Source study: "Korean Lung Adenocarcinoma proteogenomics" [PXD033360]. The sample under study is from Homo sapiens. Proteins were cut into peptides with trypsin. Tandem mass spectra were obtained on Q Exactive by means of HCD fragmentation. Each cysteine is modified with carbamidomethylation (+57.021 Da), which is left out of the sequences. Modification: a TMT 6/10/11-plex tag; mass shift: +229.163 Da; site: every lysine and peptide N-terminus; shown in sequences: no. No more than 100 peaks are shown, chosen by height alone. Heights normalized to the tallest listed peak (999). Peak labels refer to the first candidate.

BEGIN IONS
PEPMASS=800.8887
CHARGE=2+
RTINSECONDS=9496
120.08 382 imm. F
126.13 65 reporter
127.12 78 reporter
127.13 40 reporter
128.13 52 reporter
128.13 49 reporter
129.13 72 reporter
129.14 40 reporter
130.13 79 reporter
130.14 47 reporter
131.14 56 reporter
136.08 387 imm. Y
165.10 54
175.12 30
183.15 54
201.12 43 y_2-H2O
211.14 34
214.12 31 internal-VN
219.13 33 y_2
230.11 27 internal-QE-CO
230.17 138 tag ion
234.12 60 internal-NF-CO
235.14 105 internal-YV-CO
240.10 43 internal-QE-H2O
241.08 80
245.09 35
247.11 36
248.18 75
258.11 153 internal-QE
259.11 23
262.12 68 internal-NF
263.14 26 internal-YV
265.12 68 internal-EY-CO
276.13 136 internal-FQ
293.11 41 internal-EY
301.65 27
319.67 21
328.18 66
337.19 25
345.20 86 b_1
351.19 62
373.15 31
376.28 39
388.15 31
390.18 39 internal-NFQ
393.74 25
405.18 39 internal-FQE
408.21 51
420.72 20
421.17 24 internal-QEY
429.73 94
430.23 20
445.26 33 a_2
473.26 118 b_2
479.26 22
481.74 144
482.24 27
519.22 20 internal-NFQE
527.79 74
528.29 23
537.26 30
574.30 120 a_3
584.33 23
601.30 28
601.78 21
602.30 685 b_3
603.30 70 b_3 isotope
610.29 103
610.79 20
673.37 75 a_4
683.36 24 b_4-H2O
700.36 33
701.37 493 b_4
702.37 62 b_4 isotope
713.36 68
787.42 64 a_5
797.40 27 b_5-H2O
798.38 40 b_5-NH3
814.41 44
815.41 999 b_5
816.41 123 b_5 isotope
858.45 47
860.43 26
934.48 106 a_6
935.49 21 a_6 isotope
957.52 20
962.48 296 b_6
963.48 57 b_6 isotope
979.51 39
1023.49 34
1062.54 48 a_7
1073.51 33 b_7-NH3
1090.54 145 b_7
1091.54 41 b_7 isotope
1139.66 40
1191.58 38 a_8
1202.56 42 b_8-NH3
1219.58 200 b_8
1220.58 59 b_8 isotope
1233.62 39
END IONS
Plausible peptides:
  DQEVNFQEYVT - 99%
Formula: C68[13C]4H106N15[15N]O25 | Theoretical neutral mass: 1599.7620 Da | Bonds covered: 9 of 10 | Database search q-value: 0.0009 | Source protein: Protein S100-A6 (S100A6, P06703) | Protein's organism: Homo sapiens | Measured neutral mass: 1599.763 Da | Cleavage: one end was not made by the enzyme | Residues whose order the peaks leave open: V10-T11